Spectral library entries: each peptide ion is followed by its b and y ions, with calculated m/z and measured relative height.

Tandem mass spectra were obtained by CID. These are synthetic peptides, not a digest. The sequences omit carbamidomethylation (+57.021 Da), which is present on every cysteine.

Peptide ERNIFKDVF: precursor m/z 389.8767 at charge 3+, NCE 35
<peaks>
660.346 <4> "b5+"
655.345 <29> "y5+"
513.278 <12> "b4+"
508.277 <35> "y4+"
501.772 <100> "b8++"
452.238 <2> "b7++"
400.194 <8> "b3+"
380.182 <12> "y3+"
330.677 <8> "b5++"
328.176 <10> "y5++"
257.143 <8> "b4++"
166.086 <76> "y1+"
</peaks>

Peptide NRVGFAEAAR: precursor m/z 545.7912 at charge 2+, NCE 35
<peaks>
916.464 <62> "b9+"
845.426 <58> "b8+"
820.431 <90> "y8+"
774.389 <100> "b7+"
721.363 <85> "y7+"
664.341 <16> "y6+"
645.347 <21> "b6+"
574.310 <15> "b5+"
517.273 <50> "y5+"
488.770 <29> "y9++"
458.735 <16> "b9++"
446.236 <29> "y4+"
427.241 <14> "b4+"
423.217 <12> "b8++"
387.698 <12> "b7++"
370.220 <10> "b3+"
361.185 <4> "y7++"
323.177 <4> "b6++"
317.193 <64> "y3+"
287.658 <56> "b5++"
271.151 <46> "b2+"
259.140 <2> "y5++"
246.156 <9> "y2+"
175.119 <50> "y1+"
</peaks>

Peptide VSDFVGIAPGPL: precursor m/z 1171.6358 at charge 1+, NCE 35
<peaks>
1040.541 <9> "b11+"
943.488 <15> "b10+"
886.467 <4> "b9+"
870.508 <2> "y9+"
789.414 <100> "b8+"
723.440 <3> "y8+"
718.377 <7> "b7+"
624.372 <8> "y7+"
454.266 <33> "y5+"
383.229 <12> "y4+"
</peaks>

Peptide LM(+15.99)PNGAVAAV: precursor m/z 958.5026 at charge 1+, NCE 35
<peaks>
845.419 <2> "y9+"
841.424 <70> "b9+"
770.387 <36> "b8+"
699.349 <44> "b7+"
698.383 <100> "y8+"
601.330 <1> "y7+"
600.281 <11> "b6+"
487.287 <2> "y6+"
472.222 <2> "b4+"
359.229 <1> "y4+"
</peaks>

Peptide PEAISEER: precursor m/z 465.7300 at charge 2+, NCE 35
<peaks>
833.400 <19> "y7+"
756.341 <2> "b7+"
704.357 <100> "y6+"
633.320 <28> "y5+"
627.298 <6> "b6+"
520.236 <49> "y4+"
498.256 <1> "b5+"
433.204 <7> "y3+"
411.224 <15> "b4+"
304.162 <26> "y2+"
298.140 <27> "b3+"
227.103 <35> "b2+"
175.119 <4> "y1+"
</peaks>